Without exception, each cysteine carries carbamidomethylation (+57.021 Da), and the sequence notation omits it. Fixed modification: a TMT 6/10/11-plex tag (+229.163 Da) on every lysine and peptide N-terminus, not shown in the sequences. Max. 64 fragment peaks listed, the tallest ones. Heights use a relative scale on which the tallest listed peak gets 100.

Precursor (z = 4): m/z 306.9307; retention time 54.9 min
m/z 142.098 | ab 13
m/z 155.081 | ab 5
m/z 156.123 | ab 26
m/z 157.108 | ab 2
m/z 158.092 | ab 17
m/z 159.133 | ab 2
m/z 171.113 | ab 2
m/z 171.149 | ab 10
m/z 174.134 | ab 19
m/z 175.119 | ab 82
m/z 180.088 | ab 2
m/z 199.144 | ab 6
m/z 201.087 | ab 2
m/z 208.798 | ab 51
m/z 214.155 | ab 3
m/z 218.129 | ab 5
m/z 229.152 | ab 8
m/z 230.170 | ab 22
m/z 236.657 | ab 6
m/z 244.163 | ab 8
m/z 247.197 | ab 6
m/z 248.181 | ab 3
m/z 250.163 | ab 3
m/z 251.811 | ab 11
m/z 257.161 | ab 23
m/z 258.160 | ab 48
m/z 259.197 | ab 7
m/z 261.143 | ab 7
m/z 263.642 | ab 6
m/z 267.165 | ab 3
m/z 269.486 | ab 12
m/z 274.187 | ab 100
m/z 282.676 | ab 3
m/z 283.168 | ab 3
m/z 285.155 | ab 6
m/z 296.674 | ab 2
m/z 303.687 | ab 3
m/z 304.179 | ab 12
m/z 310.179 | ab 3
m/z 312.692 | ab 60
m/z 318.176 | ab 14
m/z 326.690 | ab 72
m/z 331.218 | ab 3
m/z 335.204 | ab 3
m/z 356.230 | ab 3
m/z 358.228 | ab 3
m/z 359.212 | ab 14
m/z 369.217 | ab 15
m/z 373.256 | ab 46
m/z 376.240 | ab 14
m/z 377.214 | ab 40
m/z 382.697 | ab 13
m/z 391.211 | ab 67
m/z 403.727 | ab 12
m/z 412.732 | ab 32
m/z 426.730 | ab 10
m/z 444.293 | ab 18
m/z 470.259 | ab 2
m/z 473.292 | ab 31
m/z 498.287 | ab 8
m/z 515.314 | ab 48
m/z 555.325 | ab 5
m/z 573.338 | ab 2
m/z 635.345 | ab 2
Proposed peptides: {"ERHEAVVR": "99%"}
Modified residues: only the fixed ones
Chemical formula: C49[13C]4H90N17[15N]O15
Mass error: -0.1 ppm
From protein: Ensconsin (MAP7, Q14244)
Position in protein: 137-144
Species: Homo sapiens
Observed mass: 1223.694 Da
Ion assignments: y1 = 175.119 | y2 = 274.187 | y3 = 373.256 | y4 = 444.293 | y5 = 573.338 | b1 = 359.212 | b2 = 515.314 | b2++ = 258.160 | b3++ = 326.690 | b3+++ = 218.129 | b4++ = 391.211 | b4+++ = 261.143 | b5++ = 426.730 | y1-H2O = 157.108 | y1-NH3 = 158.092 | y2-NH3 = 257.161 | y3-NH3 = 356.230 | y5-H2O = 555.325 | b2-NH3 = 498.287 | b3-NH3 = 635.345 | b3-NH3++ = 318.176 | b4-NH3++ = 382.697 | a1 = 331.218 | int(AV) = 171.113 | int(VV-CO) = 171.149 | int(VV) = 199.144 | int(EA) = 201.087 | tag ion = 230.170

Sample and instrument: The sample was sourced from Homo sapiens. Cleaved with trypsin. Measured on Q Exactive (HCD).